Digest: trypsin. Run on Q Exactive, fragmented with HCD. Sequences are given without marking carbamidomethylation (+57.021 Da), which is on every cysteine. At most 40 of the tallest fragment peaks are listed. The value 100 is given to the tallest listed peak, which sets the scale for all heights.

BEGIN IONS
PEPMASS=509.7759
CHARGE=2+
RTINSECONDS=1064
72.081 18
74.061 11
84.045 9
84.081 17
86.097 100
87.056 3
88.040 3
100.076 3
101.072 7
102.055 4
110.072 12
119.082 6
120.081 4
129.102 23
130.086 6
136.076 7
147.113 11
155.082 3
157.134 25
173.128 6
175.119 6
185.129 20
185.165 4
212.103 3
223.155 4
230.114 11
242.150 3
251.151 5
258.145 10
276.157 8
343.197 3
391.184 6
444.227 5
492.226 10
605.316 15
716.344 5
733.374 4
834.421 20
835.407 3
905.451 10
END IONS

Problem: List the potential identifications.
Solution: IATQLTDEK (confidence 99%)

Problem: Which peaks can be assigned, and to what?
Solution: 74.061 is imm(T) | 84.045 is imm(E-H2O) | 84.081 is imm(K-NH3) | 86.097 is imm(L/I) | 88.040 is imm(D) | 101.072 is imm(Q) | 102.055 is imm(E) | 129.102 is y1-H2O | 130.086 is y1-NH3 | 147.113 is y1 | 157.134 is a2 | 185.129 is b2 | 212.103 is internal TQ-H2O | 230.114 is internal TQ | 242.150 is internal QL | 258.145 is y2-H2O | 276.157 is y2 | 343.197 is internal TQL | 391.184 is y3 | 444.227 is y8-H2O++ | 492.226 is y4 | 605.316 is y5 | 716.344 is y6-NH3 | 733.374 is y6 | 834.421 is y7 | 905.451 is y8